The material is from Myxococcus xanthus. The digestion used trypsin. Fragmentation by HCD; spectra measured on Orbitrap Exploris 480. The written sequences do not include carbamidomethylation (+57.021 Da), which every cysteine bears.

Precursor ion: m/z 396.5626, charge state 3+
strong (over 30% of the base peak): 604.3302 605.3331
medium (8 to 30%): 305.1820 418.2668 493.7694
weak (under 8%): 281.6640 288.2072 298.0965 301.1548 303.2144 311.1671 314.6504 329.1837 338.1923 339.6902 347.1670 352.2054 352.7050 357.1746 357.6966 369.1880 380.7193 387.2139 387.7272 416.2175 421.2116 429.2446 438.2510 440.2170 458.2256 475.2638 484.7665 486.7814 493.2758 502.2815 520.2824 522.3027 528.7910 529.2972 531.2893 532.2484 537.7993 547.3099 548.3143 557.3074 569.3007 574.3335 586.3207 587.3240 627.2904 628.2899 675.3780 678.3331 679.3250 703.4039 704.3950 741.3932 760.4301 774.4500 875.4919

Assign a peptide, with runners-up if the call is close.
{"LAQTVTVKN[+0.9840]GR": "95%"}

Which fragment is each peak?
493.77 y9-NH3 2+ | 537.80 y10 2+ | 675.38 y6 | 493.28 y9-H2O 2+ | 347.17 y3 | 502.28 y9 2+ | 438.25 y8 2+ | 475.26 y4 | 875.49 y8 | 774.45 y7 | 338.19 y6 2+ | 387.73 y7 2+ | 574.33 y5 | 329.18 y6-H2O 2+ | 557.31 y5-NH3 | 429.24 y8-H2O 2+ | 528.79 y10-H2O 2+